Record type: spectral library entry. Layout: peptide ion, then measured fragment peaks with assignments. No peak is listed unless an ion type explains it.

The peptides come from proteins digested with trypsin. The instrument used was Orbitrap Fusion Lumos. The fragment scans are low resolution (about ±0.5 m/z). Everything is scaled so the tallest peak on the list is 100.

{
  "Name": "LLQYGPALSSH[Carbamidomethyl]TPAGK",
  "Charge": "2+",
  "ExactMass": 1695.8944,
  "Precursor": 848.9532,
  "peak_list": [[129.14, 19, "y1-H2O"], [147.17, 14, "y1"], [186.23, 12, "y2-H2O"], [199.23, 71, "a2"], [204.19, 13, "y2"], [227.20, 59, "b2"], [275.22, 11, "y3"], [355.23, 96, "b3"], [372.25, 100, "y4"], [373.37, 12, "y4 iso1"], [473.37, 27, "y5"], [490.34, 21, "a4"], [500.29, 17, "b4-H2O"], [518.33, 18, "b4"], [575.43, 18, "b5"], [590.35, 31, "y12^2"], [667.42, 12, "y6"], [672.08, 25, "y13^2"], [754.39, 22, "y7"], [792.58, 12, "y15^2"], [840.05, 44, "precursor-H2O^2"], [841.40, 45, "y8"], [842.44, 12, "y8 iso1"], [954.45, 18, "y9"], [1025.54, 12, "y10"], [1104.58, 13, "y11-H2O"], [1122.66, 66, "y11"], [1161.58, 11, "y12-H2O"], [1179.63, 66, "y12"], [1180.66, 14, "y12 iso1"], [1342.63, 30, "y13"]]
}
ID confidence: 90%